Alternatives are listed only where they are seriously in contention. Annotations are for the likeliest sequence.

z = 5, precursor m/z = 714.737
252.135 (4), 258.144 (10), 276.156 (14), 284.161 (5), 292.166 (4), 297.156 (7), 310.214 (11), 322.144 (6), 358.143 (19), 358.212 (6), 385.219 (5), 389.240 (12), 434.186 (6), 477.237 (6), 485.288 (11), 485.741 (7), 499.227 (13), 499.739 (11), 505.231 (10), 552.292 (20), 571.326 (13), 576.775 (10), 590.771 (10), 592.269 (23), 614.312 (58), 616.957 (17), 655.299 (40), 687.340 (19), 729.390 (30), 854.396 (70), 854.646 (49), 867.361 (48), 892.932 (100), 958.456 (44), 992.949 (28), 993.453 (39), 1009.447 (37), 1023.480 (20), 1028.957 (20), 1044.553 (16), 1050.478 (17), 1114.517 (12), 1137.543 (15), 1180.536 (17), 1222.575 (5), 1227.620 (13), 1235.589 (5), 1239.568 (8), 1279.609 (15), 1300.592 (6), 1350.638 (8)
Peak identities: 854.396 b23 3+ | 993.453 y16 2+ iso1 | 1009.447 y8 | 992.949 y16 2+ | 1050.478 y17 2+ | 1137.543 y9 | 276.156 y2 | 1114.517 y18 2+ | 389.240 y3 | 505.231 y8 2+ | 258.144 y2-H2O | 297.156 b4-H2O | 1300.592 y10
Proposed peptides:
- GVSAYSGHYIAHVKDPQSGEWYKFNDEDIEK, fairly confident, 90%
Elemental formula: C161H229N41O52
Backbone bonds with an ion: 8 of 30
Protein: Ubiquitin carboxyl-terminal hydrolase 48 (Usp48, Q3V0C5)
Residues: 346-376
Order not fixed by the main ion series: G1-V13, P16-W21, F24-D28, E30-K31

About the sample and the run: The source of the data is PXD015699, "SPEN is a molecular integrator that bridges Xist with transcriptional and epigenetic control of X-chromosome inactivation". Source species: Mus musculus. Proteins were proteolysed with trypsin. Mass spectrometer: Q Exactive HF-X. Fragmentation method: HCD.